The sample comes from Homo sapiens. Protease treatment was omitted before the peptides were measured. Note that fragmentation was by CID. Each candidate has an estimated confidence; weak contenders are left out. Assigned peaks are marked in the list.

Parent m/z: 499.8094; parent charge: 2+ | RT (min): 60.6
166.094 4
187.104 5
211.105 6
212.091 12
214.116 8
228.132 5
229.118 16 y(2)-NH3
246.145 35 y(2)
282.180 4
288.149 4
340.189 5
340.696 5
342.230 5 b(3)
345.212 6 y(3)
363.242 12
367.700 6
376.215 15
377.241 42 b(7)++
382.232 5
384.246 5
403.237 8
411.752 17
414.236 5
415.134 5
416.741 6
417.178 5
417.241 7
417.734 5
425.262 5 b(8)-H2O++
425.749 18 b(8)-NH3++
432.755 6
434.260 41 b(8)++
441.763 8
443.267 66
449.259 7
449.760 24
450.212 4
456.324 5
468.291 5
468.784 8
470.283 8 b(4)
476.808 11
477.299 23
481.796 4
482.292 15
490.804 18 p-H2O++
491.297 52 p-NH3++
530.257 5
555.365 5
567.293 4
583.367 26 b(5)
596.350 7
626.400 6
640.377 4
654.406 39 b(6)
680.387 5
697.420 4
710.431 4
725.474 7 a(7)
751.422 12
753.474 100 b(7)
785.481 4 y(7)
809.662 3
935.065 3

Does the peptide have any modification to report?
No, none to report.

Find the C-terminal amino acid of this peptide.
L/I, leucine or isoleucine.

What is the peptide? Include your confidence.
  GRKQLAVNL | 0.99

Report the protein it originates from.
Methyltransferase-like protein 25B (METTL25B, Q96FB5), residues 13 to 21.